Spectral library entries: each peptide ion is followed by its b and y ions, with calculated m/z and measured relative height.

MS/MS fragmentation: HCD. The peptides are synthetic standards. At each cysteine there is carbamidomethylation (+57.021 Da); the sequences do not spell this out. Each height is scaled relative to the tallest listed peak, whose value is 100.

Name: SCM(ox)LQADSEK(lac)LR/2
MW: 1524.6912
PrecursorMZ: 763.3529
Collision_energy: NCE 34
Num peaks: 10
175.119 61 y1
248.070 7 b2
288.203 12 y2
488.319 15 y3
704.394 49 y5
819.421 64 y6
890.458 100 y7
1018.516 86 y8
1131.600 50 y9
1278.636 11 y10

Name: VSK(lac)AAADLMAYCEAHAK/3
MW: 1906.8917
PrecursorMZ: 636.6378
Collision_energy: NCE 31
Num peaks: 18
147.113 42 y1
187.108 57 b2
218.150 41 y2
300.671 2 b6 2+
355.209 98 y3
387.224 46 b3
414.727 13 b8 2+
426.246 83 y4
458.261 41 b4
480.247 10 b9 2+
555.289 100 y5
600.335 18 b6
725.826 11 y13 2+
828.446 76 b8
845.882 1 b15 2+
878.383 2 y7
959.487 6 b9
1030.524 7 b10

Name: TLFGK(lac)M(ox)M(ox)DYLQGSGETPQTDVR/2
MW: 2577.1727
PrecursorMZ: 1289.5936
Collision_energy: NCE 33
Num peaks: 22
175.119 20 y1
215.139 10 b2
274.187 64 y2
362.207 3 b3
389.214 8 y3
419.229 3 b4
490.262 9 y4
618.321 3 y5
619.345 4 b5
715.373 100 y6
816.421 28 y7
817.365 6 b14 2+
945.464 6 y8
1002.485 26 y9
1028.443 3 b8
1089.517 15 y10
1146.539 71 y11
1191.506 4 b9
1274.597 33 y12
1387.681 35 y13
1550.745 13 y14
1665.771 10 y15

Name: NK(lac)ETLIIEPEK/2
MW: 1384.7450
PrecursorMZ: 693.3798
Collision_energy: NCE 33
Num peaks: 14
147.113 17 y1
276.155 9 y2
315.166 73 b2
373.208 100 y3
444.209 18 b3
502.251 23 y4
545.257 7 b4
615.335 25 y5
658.341 5 b5
728.419 28 y6
771.425 2 b6
841.503 17 y7
942.551 36 y8
1071.593 50 y9

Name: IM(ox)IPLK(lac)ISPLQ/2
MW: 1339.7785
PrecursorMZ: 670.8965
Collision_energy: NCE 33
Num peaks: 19
147.076 100 y1
260.160 39 y2
261.127 70 b2
357.213 89 y3
374.211 39 b3
392.736 13 b6 2+
444.245 66 y4
449.278 2 b7 2+
471.264 12 b4
484.295 3 y8 2+
492.794 4 b8 2+
541.320 1 b9 2+
557.329 3 y5
584.348 11 b5
784.464 39 b6
897.548 7 b7
967.582 8 y8
984.580 4 b8
1081.633 1 b9

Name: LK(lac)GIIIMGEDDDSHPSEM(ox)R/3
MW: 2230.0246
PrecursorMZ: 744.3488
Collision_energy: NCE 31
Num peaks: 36
175.119 37 y1
226.102 4 y3 2+
314.207 74 b2
318.145 1 y5 2+
322.154 16 y2
371.229 91 b3
386.674 4 y6 2+
451.197 6 y3
484.313 50 b4
487.703 4 y8 2+
514.296 1 b9 2+
538.229 5 y4
597.397 5 b5
602.730 5 y10 2+
635.282 100 y5
667.252 1 y11 2+
686.837 2 b12 2+
695.762 16 y12 2+
710.481 1 b6
761.283 24 y13 2+
772.341 9 y6
817.825 43 y14 2+
847.409 2 b15 2+
859.373 9 y7
874.367 42 y15 2+
955.446 1 b17 2+
959.419 34 y17 2+
974.400 8 y8
1027.586 1 b9
1059.478 4 y18 2+
1089.427 1 y9
1204.453 6 y10
1333.496 3 y11
1372.667 2 b12
1390.518 8 y12
1521.558 12 y13

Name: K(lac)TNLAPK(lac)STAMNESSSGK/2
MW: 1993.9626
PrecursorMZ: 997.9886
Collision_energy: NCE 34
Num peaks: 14
147.113 20 y1
291.166 17 y3
302.171 70 b2
378.198 21 y4
416.214 96 b3
465.230 37 y5
529.298 62 b4
600.335 29 b5
708.316 35 y7
839.356 39 y8
910.393 32 y9
1011.441 25 y10
1098.473 37 y11
1395.642 100 y13

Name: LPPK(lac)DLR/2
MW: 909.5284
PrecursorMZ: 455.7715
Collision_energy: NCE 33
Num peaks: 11
175.119 13 y1
211.144 9 b2
288.203 57 y2
302.177 1 y4 2+
350.703 25 y5 2+
399.229 63 y6 2+
403.230 3 y3
603.346 6 y4
623.340 2 b5
700.399 100 y5
797.452 13 y6

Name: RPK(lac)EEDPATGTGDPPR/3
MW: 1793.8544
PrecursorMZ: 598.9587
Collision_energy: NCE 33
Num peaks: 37
175.119 12 y1
185.116 1 y3 2+
227.642 1 b3 2+
254.161 4 b2
272.172 2 y2
292.164 1 b4 2+
321.664 1 y6 2+
356.685 1 b5 2+
369.224 100 y3
400.698 1 y8 2+
414.198 5 b6 2+
454.277 5 b3
462.725 10 b7 2+
484.251 3 y4
484.743 1 y10 2+
498.243 3 b8 2+
541.273 12 y5
542.257 42 y11 2+
548.767 4 b9 2+
577.278 2 b10 2+
583.320 5 b4
627.802 1 b11 2+
642.321 8 y6
671.299 2 y13 2+
699.342 19 y7
712.362 5 b5
762.352 1 b14 2+
800.390 18 y8
827.389 88 b6
871.427 3 y9
924.442 2 b7
968.480 6 y10
995.479 22 b8
1083.506 1 y11
1096.527 3 b9
1153.548 2 b10
1426.645 1 b13

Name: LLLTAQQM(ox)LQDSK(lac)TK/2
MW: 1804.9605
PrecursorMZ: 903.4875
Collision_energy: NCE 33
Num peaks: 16
147.113 23 y1
227.175 100 b2
248.160 20 y2
340.259 9 b3
448.277 11 y3
512.344 11 b5
535.309 37 y4
650.336 38 y5
778.394 27 y6
891.478 42 y7
1038.514 40 y8
1166.572 30 y9
1294.631 28 y10
1365.668 34 y11
1466.716 22 y12
1579.800 8 y13

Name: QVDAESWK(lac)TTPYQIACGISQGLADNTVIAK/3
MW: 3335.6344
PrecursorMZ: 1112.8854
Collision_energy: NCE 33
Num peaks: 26
147.113 48 y1
218.150 87 y2
228.134 33 b2
331.234 89 y3
343.161 16 b3
414.198 19 b4
430.302 35 y4
531.350 13 y5
543.241 23 b5
630.273 21 b6
645.393 51 y6
658.312 12 b11 2+
760.420 48 y7
816.352 25 b7
831.457 55 y8
895.933 8 b15 2+
944.541 34 y9
1001.563 99 y10
1016.468 26 b8
1117.516 18 b9
1129.621 21 y11
1216.653 100 y12
1218.564 18 b10
1329.737 13 y13
1386.759 31 y14
1478.680 9 b12